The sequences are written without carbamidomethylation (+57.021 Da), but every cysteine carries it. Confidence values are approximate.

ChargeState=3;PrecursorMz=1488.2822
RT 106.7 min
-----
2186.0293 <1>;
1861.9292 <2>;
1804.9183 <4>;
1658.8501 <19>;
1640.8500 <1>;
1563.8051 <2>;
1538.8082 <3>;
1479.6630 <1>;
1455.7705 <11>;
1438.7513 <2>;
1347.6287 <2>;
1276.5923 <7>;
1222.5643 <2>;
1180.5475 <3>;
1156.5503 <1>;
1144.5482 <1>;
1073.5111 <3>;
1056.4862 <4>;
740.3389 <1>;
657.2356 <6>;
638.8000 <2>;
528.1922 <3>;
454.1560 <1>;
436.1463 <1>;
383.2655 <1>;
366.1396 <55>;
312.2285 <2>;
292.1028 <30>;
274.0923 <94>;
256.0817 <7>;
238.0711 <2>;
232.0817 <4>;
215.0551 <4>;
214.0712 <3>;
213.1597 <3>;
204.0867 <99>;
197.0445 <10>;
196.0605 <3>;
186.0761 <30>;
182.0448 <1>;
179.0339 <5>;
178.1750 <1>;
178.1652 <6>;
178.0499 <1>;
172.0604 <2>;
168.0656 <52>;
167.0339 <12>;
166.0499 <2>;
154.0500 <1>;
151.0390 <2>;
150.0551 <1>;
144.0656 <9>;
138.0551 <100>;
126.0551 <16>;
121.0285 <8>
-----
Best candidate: VLVAPPSEEAN[Glycan:HexNAc5Hex6Fuc1NeuAc3]TTK
Posterior probability: 90%
Elemental formula: C178H292N24O106
Explained intensity: 82%
Bond coverage: 3 of 13
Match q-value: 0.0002
From protein: Excitatory amino acid transporter 2 (Slc1a2, P43006)
Location: 195-208
Protein's organism: Mus musculus
Observed mass: 4461.825 Da
Stretches of unproven order: V1-L2, P5-K14
Ions assigned:
  138.0551 HexNAc fragment
  144.0656 HexNAc fragment
  168.0656 HexNAc-2H2O
  186.0761 HexNAc-H2O
  204.0867 HexNAc
  213.1597 b2
  274.0923 NeuAc-H2O
  292.1028 NeuAc
  312.2285 b3
  366.1396 HexHexNAc
  383.2655 b4
  528.1922 Hex2HexNAc
  657.2356 HexHexNAcNeuAc
  1056.4862 y10-17
  1073.5111 y10
  1144.5482 y11
  1455.7705 Y0
  1658.8501 Y1
  1804.9183 Y1+Fuc
  1861.9292 Y2
  2186.0293 Y4

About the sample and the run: The sample: organism: Mus musculus; material: brain; treatment: untreated; extract: C18 desalting, MAX then HILIC glycopeptide enrichment. Digestion enzyme: trypsin. Recorded with HCD fragmentation (instrument: Orbitrap Fusion Lumos).